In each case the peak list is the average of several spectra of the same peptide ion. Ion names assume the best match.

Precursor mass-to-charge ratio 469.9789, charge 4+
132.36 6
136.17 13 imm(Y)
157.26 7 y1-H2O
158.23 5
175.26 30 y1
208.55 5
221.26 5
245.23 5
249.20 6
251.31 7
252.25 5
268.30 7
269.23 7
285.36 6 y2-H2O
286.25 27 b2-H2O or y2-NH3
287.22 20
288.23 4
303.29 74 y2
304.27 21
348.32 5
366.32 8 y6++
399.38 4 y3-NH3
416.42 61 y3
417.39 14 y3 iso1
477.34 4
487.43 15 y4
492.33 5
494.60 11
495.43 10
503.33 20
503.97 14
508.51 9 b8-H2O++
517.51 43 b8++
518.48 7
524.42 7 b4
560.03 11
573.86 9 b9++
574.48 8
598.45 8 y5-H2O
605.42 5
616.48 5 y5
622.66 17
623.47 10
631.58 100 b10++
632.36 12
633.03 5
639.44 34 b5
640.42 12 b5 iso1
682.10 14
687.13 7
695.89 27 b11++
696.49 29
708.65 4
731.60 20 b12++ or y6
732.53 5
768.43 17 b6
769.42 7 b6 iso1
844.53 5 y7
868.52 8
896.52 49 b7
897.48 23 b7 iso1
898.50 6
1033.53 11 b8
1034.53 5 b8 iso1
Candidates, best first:
1. FRYGDEQHLDEALQR, 0.99
Modifications: none
Formula: C81H121N25O27
Backbone bonds with an ion: 11 of 14

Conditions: Species of origin: Zea mays. Fragmented using HCD. Fragments were measured at unit resolution, so match them within 0.5 m/z.